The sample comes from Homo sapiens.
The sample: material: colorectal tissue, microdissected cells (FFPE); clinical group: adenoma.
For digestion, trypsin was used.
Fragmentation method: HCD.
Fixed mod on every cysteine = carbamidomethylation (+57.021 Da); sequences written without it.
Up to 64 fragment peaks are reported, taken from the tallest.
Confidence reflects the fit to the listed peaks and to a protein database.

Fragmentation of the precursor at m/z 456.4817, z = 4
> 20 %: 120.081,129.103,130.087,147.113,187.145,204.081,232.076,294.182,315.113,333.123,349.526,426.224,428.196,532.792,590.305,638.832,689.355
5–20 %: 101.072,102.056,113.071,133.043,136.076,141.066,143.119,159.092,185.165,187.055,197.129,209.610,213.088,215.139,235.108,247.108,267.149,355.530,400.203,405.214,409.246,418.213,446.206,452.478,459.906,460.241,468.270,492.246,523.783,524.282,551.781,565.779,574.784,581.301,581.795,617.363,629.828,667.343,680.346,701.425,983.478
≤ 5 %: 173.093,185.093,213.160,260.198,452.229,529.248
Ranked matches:
- CATITPDEKRVEEFK: 99%
Mods: only the fixed ones; Molecular formula: C78H127N21O27S; Calculated monoisotopic mass: 1821.8931 Da; Precursor mass error: +2.5 ppm; Bonds covered: 9 of 14; Protein: Isocitrate dehydrogenase [NADP] cytoplasmic (IDH1, O75874); Position in protein: 73-87; Neutral mass: 1821.898 Da; Stretches of unproven order: C1-A2, K9-E13
Labelled peaks: 147.11 [y1], 294.18 [y2], 468.27 [y7²⁺], 532.79 [y8²⁺], 355.53 [y8³⁺], 590.31 [y9²⁺], 638.83 [y10²⁺], 426.22 [y10³⁺], 689.36 [y11²⁺], 459.91 [y11³⁺], 232.08 [b2], 333.12 [b3], 446.21 [b4], 129.10 [y1-H2O], 130.09 [y1-NH3], 405.21 [y3-H2O], 523.78 [y8-H2O²⁺], 524.28 [y8-NH3²⁺], 581.30 [y9-H2O²⁺], 581.80 [y9-NH3²⁺], 629.83 [y10-H2O²⁺], 680.35 [y11-H2O²⁺], 315.11 [b3-H2O], 428.20 [b4-H2O], 529.25 [b5-H2O], 133.04 [a1], 204.08 [a2], 418.21 [a4], 452.23 [precursor-NH3⁴⁺], 173.09 [int(AT)], 185.09 [int(PD-CO)], 187.15 [int(TI-CO)], 197.13 [int(TI-H2O)], 213.09 [int(PD)], 215.14 [int(TI)], 102.06 [imm(E)], 120.08 [imm(F)], 452.48 [precursor-NH3⁴⁺ isotope], 460.24 [y11³⁺ isotope]